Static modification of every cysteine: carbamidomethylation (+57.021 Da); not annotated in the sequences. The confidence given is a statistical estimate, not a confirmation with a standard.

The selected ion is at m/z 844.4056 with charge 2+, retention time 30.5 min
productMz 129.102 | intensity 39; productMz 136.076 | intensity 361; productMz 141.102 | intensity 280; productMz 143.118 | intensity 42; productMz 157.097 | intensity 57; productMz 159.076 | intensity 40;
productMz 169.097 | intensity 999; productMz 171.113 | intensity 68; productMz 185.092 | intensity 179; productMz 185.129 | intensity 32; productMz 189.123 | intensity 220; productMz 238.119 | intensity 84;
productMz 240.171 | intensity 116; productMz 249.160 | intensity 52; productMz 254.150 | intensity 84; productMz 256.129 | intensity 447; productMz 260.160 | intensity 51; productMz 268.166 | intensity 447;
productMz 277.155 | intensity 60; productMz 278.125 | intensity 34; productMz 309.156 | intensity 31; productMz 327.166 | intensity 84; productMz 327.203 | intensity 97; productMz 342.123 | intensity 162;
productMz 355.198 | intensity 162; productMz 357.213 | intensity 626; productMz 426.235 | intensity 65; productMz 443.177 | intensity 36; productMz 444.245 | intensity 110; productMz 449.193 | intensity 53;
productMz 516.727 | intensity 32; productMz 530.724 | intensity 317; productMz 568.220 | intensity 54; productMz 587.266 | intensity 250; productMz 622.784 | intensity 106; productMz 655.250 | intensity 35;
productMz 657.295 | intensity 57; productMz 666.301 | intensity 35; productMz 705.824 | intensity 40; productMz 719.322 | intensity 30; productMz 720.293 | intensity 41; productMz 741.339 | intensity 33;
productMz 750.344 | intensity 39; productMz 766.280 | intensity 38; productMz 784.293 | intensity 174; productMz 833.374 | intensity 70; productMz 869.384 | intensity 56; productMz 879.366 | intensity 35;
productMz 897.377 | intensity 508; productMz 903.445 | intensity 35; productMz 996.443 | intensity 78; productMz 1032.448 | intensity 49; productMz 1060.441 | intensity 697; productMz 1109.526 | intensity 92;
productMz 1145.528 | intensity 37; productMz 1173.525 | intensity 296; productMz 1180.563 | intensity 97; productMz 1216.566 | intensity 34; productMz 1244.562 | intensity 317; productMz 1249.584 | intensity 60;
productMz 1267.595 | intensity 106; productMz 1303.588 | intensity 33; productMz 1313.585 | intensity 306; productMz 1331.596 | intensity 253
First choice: M(ox)GHPESEIYLASPAVA
Posterior probability: 0.95
Modifications: oxidation on M1 | Monoisotopic mass: 1686.7923 Da | Precursor mass error: +2.6 ppm | Source protein: 3-isopropylmalate dehydratase large subunit (leuC, A3DHI4) | Precursor neutral mass: 1686.797 Da | Order taken from the database: M1-H3, P4-E5, V15-A16
Fragment annotation: 189.123: y2 +VA | 260.160: y3 +A | 357.213: y4 +P | 444.245: y5 +S | 342.123: b3 +M(ox)GH | 568.220: b5 +PE | 655.250: b6 +S | 784.293: b7 +E | 897.377: b8 +I | 449.193: b8++ | 1060.441: b9 +Y | 530.724: b9++ | 1173.525: b10 +L | 587.266: b10++ | 1244.562: b11 +A | 622.784: b11++ | 1331.596: b12 +S | 666.301: b12++ | 750.344: b14++ +PA | 171.113: y2-H2O | 426.235: y5-H2O | 278.125: b3-CH4SO | 720.293: b7-CH4SO | 766.280: b7-H2O | 833.374: b8-CH4SO | 879.366: b8-H2O | 996.443: b9-CH4SO | 1109.526: b10-CH4SO | 1180.563: b11-CH4SO | 1267.595: b12-CH4SO | 1313.585: b12-H2O | 657.295: b12-H2O++ | 705.824: b13-H2O++ | 741.339: b14-H2O++ | 869.384: a8 | 1032.448: a9 | 1145.528: a10 | 1216.566: a11 | 141.102: PA-CO internal | 157.097: SP-CO internal | 159.076: AS internal | 169.097: PA internal | 185.092: SP internal | 185.129: LA internal | 238.119: ASP-H2O internal | 249.160: IY-CO internal | 256.129: ASP internal | 268.166: PAV internal | 277.155: IY internal | 327.166: ASPA internal | 355.198: SPAV internal | 443.177: PESE internal | 719.322: PESEIY internal | 136.076: imm. Y

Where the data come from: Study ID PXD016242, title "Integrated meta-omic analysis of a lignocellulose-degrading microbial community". Enzyme: trypsin. Fragment spectra were generated by HCD and measured on Q Exactive.